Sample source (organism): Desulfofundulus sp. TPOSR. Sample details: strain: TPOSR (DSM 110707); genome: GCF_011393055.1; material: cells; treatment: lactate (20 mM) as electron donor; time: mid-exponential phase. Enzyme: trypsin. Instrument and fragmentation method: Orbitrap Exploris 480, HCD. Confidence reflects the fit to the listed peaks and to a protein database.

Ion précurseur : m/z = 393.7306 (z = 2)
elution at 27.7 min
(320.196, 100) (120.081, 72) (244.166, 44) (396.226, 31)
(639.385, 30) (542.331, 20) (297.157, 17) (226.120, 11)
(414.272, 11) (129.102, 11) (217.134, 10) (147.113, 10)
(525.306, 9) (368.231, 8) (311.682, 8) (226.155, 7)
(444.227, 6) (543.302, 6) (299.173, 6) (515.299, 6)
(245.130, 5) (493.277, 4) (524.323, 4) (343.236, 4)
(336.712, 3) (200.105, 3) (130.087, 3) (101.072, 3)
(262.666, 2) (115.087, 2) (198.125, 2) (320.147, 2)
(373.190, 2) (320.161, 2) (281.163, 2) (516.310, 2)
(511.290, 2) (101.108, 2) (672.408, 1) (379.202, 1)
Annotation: 101.07 -> imm(Q), 101.11 -> imm(K), 120.08 -> imm(F), 129.10 -> y1-H2O+, 130.09 -> y1-NH3+, 147.11 -> y1+, 198.13 -> internal PQ-CO, 200.11 -> internal QA, 217.13 -> a2+, 226.12 -> internal PQ, 226.16 -> y2-H2O+, 244.17 -> y2+, 245.13 -> b2+, 297.16 -> internal PQA, 299.17 -> internal QAV, 311.68 -> y6-NH3++, 320.20 -> y6++, 343.24 -> y3+, 373.19 -> b3+, 396.23 -> internal PQAV, 414.27 -> y4+, 444.23 -> b4+, 493.28 -> internal PQAVP, 525.31 -> y5-NH3+, 542.33 -> y5+, 639.39 -> y6+
First choice: FPQAVPK (99%)
Modified residues: none
Elemental formula: C38H59N9O9
Error: +3.9 ppm
Bonds covered: 6 of 6
Termini: one end was not made by the enzyme
Residues whose order the peaks leave open: none